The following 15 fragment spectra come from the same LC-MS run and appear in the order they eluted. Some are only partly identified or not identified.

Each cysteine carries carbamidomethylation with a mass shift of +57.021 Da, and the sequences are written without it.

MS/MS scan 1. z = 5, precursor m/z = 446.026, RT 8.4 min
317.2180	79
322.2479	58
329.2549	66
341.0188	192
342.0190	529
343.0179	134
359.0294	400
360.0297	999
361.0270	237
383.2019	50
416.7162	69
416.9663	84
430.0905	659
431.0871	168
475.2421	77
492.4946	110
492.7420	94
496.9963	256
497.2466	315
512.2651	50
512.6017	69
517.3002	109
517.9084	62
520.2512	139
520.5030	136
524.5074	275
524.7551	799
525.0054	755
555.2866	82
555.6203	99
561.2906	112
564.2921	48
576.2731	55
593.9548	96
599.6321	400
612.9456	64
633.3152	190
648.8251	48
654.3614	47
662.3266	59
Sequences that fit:
  LQSTDEQKKEQEQHAEGLK	90%
Modifications: none | Elemental formula: C92H152N28O36 | Backbone bonds with an ion: 7 of 18
Ion assignments: 317.2180 is y_3, 517.3002 is y_5, 654.3614 is y_6, 561.2906 is y_14+++, 599.6321 is y_15+++, 633.3152 is y_16+++, 662.3266 is y_17+++, 383.2019 is y_7-NH3++, 576.2731 is y_10-NH3++

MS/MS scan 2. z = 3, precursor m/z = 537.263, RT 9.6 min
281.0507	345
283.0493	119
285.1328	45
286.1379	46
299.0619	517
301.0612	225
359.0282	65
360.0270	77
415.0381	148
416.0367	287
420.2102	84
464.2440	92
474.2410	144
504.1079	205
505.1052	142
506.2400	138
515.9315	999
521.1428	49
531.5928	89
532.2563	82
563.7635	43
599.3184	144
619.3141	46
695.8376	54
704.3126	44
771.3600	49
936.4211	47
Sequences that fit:
  RVVEDGDRPM(ox)TYR	90%
Modifications: oxidation on M10 | Elemental formula: C66H108N22O23S | Backbone bonds with an ion: 4 of 12
Ion assignments: 420.2102 is y_6++, 506.2400 is y_8++, 563.7635 is y_9++, 599.3184 is b_5, 771.3600 is b_7, 464.2440 is b_8++, 936.4211 is y_7-H2O, 474.2410 is y_8-CH4SO++, 515.9315 is prec-CH4SO+++, 531.5928 is prec-NH3+++

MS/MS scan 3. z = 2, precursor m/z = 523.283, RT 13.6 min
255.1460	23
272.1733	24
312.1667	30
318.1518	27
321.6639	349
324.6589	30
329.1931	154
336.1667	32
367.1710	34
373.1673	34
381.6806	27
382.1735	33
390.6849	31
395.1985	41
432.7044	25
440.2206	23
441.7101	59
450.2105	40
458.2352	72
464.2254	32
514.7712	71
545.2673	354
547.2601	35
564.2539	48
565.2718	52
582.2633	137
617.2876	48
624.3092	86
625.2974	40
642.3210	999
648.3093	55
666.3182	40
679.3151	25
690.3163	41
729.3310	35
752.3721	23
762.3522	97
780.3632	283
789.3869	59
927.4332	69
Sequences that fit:
  RGIAENMVR	60%
  none of these	40%
Ion assignments: 648.3093 is y_5, 324.6589 is y_5++, 255.1460 is b_5-H2O++, 624.3092 is b_6-NH3, 312.1667 is b_6-H2O++, 514.7712 is prec-NH3++
Apparently also in the isolation window: TPHTGATNFPSEGPR, charge 3, m/z 523.59; its peaks: 272.1733 is y_2, 329.1931 is y_3, 336.1667 is b_3, 458.2352 is y_4, 545.2673 is y_5, 565.2718 is b_6, 642.3210 is y_6, 666.3182 is b_7, 780.3632 is b_8, 789.3869 is y_7, 927.4332 is b_9

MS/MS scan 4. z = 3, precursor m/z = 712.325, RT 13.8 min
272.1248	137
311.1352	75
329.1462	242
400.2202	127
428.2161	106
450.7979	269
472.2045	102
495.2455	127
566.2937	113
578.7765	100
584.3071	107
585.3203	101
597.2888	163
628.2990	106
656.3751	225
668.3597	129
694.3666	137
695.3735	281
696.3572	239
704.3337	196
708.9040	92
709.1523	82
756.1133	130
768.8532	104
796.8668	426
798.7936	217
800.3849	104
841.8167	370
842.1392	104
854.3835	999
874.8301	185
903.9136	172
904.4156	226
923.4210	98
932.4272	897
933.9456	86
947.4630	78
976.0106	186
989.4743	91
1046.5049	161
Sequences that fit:
  GDVGVDGGATEETKDEAEVEK	90%
Modifications: none | Elemental formula: C86H139N23O40 | Backbone bonds with an ion: 5 of 20
Ion assignments: 947.4630 is y_8, 796.8668 is y_15++, 854.3835 is y_16++, 903.9136 is y_17++, 932.4272 is y_18++, 272.1248 is b_3, 329.1462 is b_4, 428.2161 is b_5, 923.4210 is y_18-H2O++, 311.1352 is b_4-H2O, 400.2202 is a_5, 904.4156 is y_17++ iso1

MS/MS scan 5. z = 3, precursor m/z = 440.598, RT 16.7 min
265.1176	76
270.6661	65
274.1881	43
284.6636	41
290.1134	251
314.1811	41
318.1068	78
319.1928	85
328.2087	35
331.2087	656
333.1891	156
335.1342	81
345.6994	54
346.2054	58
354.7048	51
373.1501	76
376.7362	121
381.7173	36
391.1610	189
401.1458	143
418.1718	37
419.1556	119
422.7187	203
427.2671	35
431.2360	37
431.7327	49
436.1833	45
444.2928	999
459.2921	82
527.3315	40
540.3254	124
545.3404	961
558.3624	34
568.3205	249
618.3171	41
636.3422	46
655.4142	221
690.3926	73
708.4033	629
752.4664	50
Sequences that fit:
  GTGRPVPPVLAQK	90%
Modifications: none | Elemental formula: C59H102N18O16 | Backbone bonds with an ion: 5 of 12
Ion assignments: 346.2054 is y_3, 459.2921 is y_4, 558.3624 is y_5, 655.4142 is y_6, 328.2087 is y_6++, 752.4664 is y_7, 376.7362 is y_7++, 568.3205 is b_6, 284.6636 is b_6++, 333.1891 is b_7++, 381.7173 is b_8++, 540.3254 is a_6
Apparently also in the isolation window: GNYTLGVR, charge 2, m/z 440.24; its peaks: 274.1881 is y_2, 331.2087 is y_3, 335.1342 is b_3, 436.1833 is b_4, 444.2928 is y_4, 545.3404 is y_5, 708.4033 is y_6

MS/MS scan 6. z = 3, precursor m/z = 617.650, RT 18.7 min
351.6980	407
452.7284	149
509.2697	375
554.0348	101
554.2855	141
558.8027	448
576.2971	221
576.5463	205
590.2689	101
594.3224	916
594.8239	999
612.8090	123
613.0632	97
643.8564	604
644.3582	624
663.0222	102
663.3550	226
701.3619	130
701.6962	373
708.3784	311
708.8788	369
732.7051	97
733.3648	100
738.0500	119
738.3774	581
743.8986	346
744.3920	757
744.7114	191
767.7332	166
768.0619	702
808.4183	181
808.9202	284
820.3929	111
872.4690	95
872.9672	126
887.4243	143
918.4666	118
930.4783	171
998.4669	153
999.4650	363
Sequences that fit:
  KLANNYVDISSGSAHFK	60%
  none of these	40%
Ion assignments: 733.3648 is y_7, 820.3929 is y_8, 918.4666 is b_8

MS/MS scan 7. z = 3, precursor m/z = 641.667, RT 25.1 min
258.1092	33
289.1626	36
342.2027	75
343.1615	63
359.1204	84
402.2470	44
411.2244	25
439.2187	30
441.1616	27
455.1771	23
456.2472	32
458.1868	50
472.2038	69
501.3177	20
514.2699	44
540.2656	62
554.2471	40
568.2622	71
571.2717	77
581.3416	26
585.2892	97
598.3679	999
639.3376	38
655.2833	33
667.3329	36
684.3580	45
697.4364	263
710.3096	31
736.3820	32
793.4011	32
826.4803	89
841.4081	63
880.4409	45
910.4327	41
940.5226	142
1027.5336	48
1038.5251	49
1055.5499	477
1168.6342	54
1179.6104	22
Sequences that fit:
  GSKELLAGGGTASGPVSFMR selected as M+1	75%
  none of these	25%
Ion assignments: 540.2656 is y_4, 639.3376 is y_5, 736.3820 is y_6, 793.4011 is y_7, 880.4409 is y_8, 585.2892 is b_14-NH3++
Apparently also in the isolation window: ILDNEVPVLNR, charge 2, m/z 641.36; its peaks: 289.1626 is y_2, 342.2027 is b_3, 402.2470 is y_3, 456.2472 is b_4, 501.3177 is y_4, 598.3679 is y_5, 684.3580 is b_6, 697.4364 is y_6, 826.4803 is y_7, 940.5226 is y_8, 1055.5499 is y_9, 1168.6342 is y_10

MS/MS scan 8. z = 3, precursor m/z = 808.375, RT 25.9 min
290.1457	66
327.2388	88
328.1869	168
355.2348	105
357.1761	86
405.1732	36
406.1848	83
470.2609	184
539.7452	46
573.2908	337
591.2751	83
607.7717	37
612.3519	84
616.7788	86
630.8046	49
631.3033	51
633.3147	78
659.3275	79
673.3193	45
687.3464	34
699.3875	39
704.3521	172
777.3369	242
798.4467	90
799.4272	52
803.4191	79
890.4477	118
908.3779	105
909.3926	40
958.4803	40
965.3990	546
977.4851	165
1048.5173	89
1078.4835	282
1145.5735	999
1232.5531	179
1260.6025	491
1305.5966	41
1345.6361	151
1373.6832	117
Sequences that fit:
  VRDAGISVCCGGIIGMGESVDDR	99%
Modifications: only the fixed ones | Elemental formula: C96H163N31O36S3 | Backbone bonds with an ion: 11 of 22
Ion assignments: 290.1457 is y_2, 405.1732 is y_3, 591.2751 is y_5, 777.3369 is y_7, 908.3779 is y_8, 965.3990 is y_9, 1078.4835 is y_10, 539.7452 is y_10++, 612.3519 is b_6, 798.4467 is b_8, 958.4803 is b_9, 1232.5531 is b_12, 616.7788 is b_12++, 1345.6361 is b_13, 673.3193 is b_13++, 607.7717 is b_12-H2O++, 357.1761 is DAGI internal
Apparently also in the isolation window: AAVIDPASSVANLCAR, charge 2, m/z 807.92; its peaks: 355.2348 is b_4, 406.1848 is y_3, 470.2609 is b_5, 633.3147 is y_5, 704.3521 is y_6, 803.4191 is y_7, 890.4477 is y_8, 977.4851 is y_9, 1048.5173 is y_10, 1145.5735 is y_11, 1260.6025 is y_12, 1373.6832 is y_13

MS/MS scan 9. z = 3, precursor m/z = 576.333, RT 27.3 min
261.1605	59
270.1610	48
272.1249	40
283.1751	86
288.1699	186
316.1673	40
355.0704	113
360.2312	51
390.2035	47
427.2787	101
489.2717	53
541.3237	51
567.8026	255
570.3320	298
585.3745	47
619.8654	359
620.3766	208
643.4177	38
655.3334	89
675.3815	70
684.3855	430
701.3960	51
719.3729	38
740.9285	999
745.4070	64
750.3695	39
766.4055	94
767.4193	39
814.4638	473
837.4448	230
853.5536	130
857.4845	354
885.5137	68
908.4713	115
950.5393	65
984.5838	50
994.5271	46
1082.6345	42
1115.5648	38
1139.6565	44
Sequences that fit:
  VFLEVGPKPSLSNLAR	90%
Modifications: none | Elemental formula: C79H131N21O22 | Backbone bonds with an ion: 7 of 15
Ion assignments: 857.4845 is y_8, 1082.6345 is y_10, 1139.6565 is y_11, 570.3320 is y_11++, 619.8654 is y_12++, 684.3855 is y_13++, 740.9285 is y_14++, 814.4638 is y_15++, 360.2312 is b_3, 489.2717 is b_4, 675.3815 is y_13-H2O++, 950.5393 is b_9-NH3, 261.1605 is FL internal, 283.1751 is GPK internal, 390.2035 is FLE internal

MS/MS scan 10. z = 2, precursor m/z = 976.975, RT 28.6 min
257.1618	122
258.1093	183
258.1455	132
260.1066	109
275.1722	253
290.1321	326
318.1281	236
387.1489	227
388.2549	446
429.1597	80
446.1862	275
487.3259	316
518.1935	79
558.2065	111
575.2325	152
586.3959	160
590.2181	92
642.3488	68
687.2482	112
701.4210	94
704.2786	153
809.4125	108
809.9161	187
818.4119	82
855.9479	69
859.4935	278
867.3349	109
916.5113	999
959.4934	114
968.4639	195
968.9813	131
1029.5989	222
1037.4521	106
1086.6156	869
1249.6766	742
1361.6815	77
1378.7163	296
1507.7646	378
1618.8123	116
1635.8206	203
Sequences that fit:
  WMQEEYGLGGTDVVLQK	99%
Modifications: none | Elemental formula: C87H133N21O28S | Backbone bonds with an ion: 13 of 16
Ion assignments: 275.1722 is y_2, 388.2549 is y_3, 487.3259 is y_4, 586.3959 is y_5, 701.4210 is y_6, 859.4935 is y_8, 916.5113 is y_9, 1029.5989 is y_10, 1086.6156 is y_11, 1249.6766 is y_12, 1378.7163 is y_13, 1507.7646 is y_14, 1635.8206 is y_15, 818.4119 is y_15++, 318.1281 is b_2, 446.1862 is b_3, 575.2325 is b_4, 704.2786 is b_5, 867.3349 is b_6, 1037.4521 is b_8, 257.1618 is y_2-H2O, 258.1455 is y_2-NH3, 1361.6815 is y_13-NH3, 1618.8123 is y_15-NH3, 809.4125 is y_15-H2O++, 809.9161 is y_15-NH3++, 429.1597 is b_3-NH3, 558.2065 is b_4-NH3, 687.2482 is b_5-NH3, 290.1321 is a_2, 968.4639 is prec-NH3++, 258.1093 is QE internal, 260.1066 is MQ internal, 387.1489 is QEE internal, 518.1935 is MQEE internal

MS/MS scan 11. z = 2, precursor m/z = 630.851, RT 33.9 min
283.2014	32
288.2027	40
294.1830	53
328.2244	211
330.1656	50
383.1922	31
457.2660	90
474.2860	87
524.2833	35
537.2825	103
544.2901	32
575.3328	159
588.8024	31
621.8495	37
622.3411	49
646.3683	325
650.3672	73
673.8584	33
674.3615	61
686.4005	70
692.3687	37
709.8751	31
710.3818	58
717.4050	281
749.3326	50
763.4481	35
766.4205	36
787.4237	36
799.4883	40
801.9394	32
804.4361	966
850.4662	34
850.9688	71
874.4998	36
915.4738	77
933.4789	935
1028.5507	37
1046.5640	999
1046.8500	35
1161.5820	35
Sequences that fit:
  TLLESAATWLR	99%
Modifications: none | Elemental formula: C57H93N15O17 | Backbone bonds with an ion: 8 of 10
Ion assignments: 288.2027 is y_2, 474.2860 is y_3, 575.3328 is y_4, 646.3683 is y_5, 717.4050 is y_6, 804.4361 is y_7, 933.4789 is y_8, 1046.5640 is y_9, 328.2244 is b_3, 457.2660 is b_4, 787.4237 is b_8, 915.4738 is y_8-H2O, 1028.5507 is y_9-H2O, 621.8495 is prec-H2O++, 622.3411 is prec-NH3++, 330.1656 is LES internal

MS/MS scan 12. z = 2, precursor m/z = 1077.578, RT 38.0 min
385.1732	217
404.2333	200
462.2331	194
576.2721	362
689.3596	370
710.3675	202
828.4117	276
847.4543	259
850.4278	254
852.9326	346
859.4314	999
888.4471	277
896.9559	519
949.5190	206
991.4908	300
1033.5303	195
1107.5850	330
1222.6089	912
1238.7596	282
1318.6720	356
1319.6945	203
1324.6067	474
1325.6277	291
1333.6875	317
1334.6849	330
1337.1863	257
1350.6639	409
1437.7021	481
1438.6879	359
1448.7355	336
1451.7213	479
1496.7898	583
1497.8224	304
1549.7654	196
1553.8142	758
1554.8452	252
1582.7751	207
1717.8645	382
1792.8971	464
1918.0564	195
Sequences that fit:
  IICTLGPASDTPEVIEGLIR	60%
  none of these	40%
Ion assignments: 1496.7898 is y_14, 1553.8142 is y_15, 1549.7654 is b_15-H2O

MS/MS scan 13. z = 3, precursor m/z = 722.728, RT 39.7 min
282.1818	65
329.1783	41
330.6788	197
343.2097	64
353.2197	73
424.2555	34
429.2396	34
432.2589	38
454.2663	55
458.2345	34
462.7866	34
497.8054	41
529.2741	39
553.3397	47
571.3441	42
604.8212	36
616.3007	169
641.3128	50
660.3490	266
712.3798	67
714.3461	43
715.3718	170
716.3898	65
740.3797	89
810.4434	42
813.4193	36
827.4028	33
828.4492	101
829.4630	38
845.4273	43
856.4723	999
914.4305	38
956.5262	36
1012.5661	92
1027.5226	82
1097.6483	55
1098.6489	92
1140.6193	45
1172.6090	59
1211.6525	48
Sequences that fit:
  VSLSLAPLAAACGVPVPMISGR	90%
Modifications: only the fixed ones | Elemental formula: C95H164N26O27S2 | Backbone bonds with an ion: 7 of 21
Ion assignments: 432.2589 is y_4, 660.3490 is y_6, 330.6788 is y_6++, 856.4723 is y_8, 1012.5661 is y_10, 1172.6090 is y_11, 571.3441 is b_6, 1211.6525 is b_13, 282.1818 is b_3-H2O, 553.3397 is b_6-H2O, 353.2197 is APLA internal, 424.2555 is PLAAA internal
Apparently also in the isolation window: GEGLVDGSQALLAQLVSADAPR, charge 3, m/z 723.05; its peaks: 343.2097 is y_3, 458.2345 is y_4, 529.2741 is y_5, 715.3718 is y_7, 914.4305 is b_10

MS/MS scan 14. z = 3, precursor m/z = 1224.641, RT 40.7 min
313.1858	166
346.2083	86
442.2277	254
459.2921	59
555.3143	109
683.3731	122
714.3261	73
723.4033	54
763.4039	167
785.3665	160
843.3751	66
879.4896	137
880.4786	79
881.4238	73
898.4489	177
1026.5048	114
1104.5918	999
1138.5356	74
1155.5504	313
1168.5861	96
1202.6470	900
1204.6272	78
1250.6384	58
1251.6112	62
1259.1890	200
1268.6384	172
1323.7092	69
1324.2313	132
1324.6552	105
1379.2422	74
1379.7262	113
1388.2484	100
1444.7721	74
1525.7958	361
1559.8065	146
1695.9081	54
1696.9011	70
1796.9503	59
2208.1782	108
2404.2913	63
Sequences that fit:
  NVVEIDDLQEIPVPGGSITGLPFLGEHSDLAIQAK	90%
Modifications: none | Elemental formula: C164H263N41O54 | Backbone bonds with an ion: 15 of 34
Ion assignments: 346.2083 is y_3, 459.2921 is y_4, 1168.5861 is y_11, 1525.7958 is y_14, 763.4039 is y_14++, 1695.9081 is y_16, 1796.9503 is y_17, 2208.1782 is y_22, 1104.5918 is y_22++, 2404.2913 is y_24, 1202.6470 is y_24++, 1259.1890 is y_25++, 1323.7092 is y_26++, 313.1858 is b_3, 442.2277 is b_4, 555.3143 is b_5, 785.3665 is b_7, 898.4489 is b_8, 1026.5048 is b_9, 1155.5504 is b_10, 1268.6384 is b_11, 1379.2422 is y_27-NH3++, 881.4238 is b_8-NH3, 1138.5356 is b_10-NH3, 1250.6384 is b_11-H2O, 1251.6112 is b_11-NH3, 1696.9011 is y_16 iso1

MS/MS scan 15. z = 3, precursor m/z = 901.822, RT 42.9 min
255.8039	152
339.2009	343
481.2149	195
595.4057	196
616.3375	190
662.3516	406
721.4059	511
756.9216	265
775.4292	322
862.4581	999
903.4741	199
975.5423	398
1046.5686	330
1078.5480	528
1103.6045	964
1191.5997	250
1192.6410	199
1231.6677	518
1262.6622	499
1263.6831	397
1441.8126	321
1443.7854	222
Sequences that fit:
  AKFSDTIDSIIAPLQGALSLDTSIAR	90%
Modifications: none | Elemental formula: C119H199N31O40 | Backbone bonds with an ion: 10 of 25
Ion assignments: 662.3516 is y_6, 775.4292 is y_7, 862.4581 is y_8, 975.5423 is y_9, 1046.5686 is y_10, 1103.6045 is y_11, 1231.6677 is y_12, 616.3375 is y_12++, 1441.8126 is y_14, 721.4059 is y_14++, 756.9216 is y_15++, 1078.5480 is b_10, 1262.6622 is b_12, 339.2009 is PLQ internal

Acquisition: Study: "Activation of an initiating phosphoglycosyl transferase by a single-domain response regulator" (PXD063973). The analysed material came from Myxococcus xanthus DK 1622. Recorded for this sample: strain: DK1622 background; material: cells. Digestion of the proteins employed trypsin. Fragmentation was carried out by HCD, with Orbitrap Exploris 480 as the instrument.